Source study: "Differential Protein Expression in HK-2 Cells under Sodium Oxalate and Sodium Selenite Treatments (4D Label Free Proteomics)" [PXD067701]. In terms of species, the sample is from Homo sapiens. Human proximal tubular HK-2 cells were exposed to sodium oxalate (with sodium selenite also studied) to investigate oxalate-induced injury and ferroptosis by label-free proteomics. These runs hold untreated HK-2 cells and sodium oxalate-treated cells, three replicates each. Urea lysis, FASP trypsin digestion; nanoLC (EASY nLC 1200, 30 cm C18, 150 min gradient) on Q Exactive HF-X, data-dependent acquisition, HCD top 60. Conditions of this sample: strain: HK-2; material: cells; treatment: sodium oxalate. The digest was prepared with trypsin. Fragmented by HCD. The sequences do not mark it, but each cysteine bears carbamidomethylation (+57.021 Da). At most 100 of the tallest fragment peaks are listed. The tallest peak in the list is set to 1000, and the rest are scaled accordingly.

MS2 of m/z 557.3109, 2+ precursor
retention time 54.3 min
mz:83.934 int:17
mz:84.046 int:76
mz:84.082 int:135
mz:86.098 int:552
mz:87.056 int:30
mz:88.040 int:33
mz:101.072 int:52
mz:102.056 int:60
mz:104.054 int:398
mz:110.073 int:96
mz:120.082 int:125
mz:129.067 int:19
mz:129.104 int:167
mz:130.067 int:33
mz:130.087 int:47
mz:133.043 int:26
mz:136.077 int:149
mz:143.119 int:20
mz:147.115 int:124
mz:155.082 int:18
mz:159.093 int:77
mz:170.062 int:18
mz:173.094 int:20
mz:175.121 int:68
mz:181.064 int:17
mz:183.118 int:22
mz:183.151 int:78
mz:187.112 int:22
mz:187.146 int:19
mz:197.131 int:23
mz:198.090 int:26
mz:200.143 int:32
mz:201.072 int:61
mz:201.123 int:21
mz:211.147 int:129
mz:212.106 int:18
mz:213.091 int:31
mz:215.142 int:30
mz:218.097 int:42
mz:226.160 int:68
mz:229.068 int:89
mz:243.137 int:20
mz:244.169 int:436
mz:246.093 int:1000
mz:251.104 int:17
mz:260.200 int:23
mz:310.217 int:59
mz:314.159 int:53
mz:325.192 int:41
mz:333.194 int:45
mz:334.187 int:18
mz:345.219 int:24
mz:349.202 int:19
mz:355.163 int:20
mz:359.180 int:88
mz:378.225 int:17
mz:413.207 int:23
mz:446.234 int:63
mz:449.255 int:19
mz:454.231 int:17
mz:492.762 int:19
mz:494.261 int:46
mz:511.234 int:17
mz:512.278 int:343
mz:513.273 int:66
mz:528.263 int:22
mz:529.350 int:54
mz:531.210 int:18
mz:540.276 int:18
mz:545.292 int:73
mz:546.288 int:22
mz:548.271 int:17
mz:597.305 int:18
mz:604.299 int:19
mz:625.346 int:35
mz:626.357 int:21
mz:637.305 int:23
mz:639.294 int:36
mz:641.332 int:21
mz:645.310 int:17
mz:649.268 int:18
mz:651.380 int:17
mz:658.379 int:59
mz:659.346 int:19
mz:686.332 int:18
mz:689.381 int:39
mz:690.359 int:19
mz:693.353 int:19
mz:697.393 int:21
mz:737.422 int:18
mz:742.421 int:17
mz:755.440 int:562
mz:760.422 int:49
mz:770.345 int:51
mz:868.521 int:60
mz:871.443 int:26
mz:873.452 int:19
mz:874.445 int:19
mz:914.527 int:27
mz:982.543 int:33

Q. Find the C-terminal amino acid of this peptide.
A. That is lysine (K).

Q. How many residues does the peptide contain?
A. Residues: 10.

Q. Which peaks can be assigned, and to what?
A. 147.115 -> y1; 244.169 -> y2; 446.234 -> y4; 545.292 -> y5; 658.379 -> y6; 755.440 -> y7; 378.225 -> y7 2+; 868.521 -> y8; 246.093 -> b2; 359.180 -> b3; 129.104 -> y1-H2O; 130.087 -> y1-NH3; 528.263 -> y5-NH3; 737.422 -> y7-H2O; 229.068 -> b2-NH3; 218.097 -> a2; 183.151 -> internal-IP-CO; 187.112 -> internal-VS; 211.147 -> internal-IP; 213.091 -> internal-DP; 310.217 -> internal-PLV; 325.192 -> internal-NIP; 512.278 -> internal-PLVSD; 84.082 -> imm. K-NH3; 86.098 -> imm. L/I; 87.056 -> imm. N; 88.040 -> imm. D; 104.054 -> imm. M

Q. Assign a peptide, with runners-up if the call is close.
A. MNIPLVSDPK [very high, 99%]

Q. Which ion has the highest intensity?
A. mz=246.093; ion=b2; description=the first 2 residues (MN), charge 1+

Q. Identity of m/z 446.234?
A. The peak at m/z 446.234 comes from y4, that is, the last 4 residues (SDPK), charge 1+.

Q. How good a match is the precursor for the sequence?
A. The deviation from the calculated m/z of 557.3023 is +15.5 ppm.

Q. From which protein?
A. Peroxiredoxin-1 (PRDX1, Q06830), residues 100 to 109.